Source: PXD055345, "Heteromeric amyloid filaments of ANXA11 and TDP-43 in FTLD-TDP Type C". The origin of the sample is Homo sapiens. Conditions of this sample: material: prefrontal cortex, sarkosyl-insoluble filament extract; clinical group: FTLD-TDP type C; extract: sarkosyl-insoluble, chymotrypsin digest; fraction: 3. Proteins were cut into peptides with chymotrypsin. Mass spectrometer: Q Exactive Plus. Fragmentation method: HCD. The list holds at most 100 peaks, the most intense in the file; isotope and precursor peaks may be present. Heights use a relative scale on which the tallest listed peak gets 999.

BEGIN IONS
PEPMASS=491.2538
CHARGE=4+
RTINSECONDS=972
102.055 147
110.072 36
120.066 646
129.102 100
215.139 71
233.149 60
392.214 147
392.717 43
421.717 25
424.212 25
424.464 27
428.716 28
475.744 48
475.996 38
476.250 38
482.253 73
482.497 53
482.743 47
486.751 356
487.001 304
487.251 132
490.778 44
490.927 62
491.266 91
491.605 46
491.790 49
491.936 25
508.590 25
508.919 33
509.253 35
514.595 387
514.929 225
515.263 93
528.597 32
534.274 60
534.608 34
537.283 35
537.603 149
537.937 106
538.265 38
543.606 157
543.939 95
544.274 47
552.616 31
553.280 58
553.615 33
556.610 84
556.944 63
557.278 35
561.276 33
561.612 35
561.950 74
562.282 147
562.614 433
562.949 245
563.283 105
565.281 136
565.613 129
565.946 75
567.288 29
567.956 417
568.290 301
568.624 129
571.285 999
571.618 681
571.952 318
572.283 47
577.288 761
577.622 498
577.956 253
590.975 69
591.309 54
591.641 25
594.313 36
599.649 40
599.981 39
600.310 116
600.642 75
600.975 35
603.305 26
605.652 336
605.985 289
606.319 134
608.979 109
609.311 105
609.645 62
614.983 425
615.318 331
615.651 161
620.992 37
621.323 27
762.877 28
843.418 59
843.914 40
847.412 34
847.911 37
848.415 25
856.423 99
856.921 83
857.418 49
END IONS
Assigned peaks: y1+ (120.066), y2+ (233.149), b6++ (392.214), b13+++ (514.595), b14+++ (543.606), b15+++ (577.288), b16+++ (614.983), y1-H2O+ (102.055), y2-H2O+ (215.139), b13-NH3++ (762.877), b15-H2O++ (856.423), precursor-H2O++++ (486.751), precursor-NH3++++ (487.001), b6++ isotope (392.717), precursor-NH3++++ isotope (487.251), b13+++ isotope (514.929), b13+++ 2nd isotope (515.263), b14+++ isotope (543.939), b14+++ 2nd isotope (544.274), b15+++ isotope (577.622), b15+++ 2nd isotope (577.956), b16+++ isotope (615.318), b16+++ 2nd isotope (615.651), b15-H2O++ isotope (856.921), b15-H2O++ 2nd isotope (857.418)
Proposed peptides:
1. RNQIRDARKAC[Carbamidomethyl]GDSTLT (0.90)
PTMs: carbamidomethylation on C11; Error: -0.0 ppm; Backbone bonds with an ion: 5 of 16; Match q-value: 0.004; Protein's organism: Homo sapiens; Observed mass: 1960.986 Da; Order not fixed by the main ion series: R1-D6, A7-D13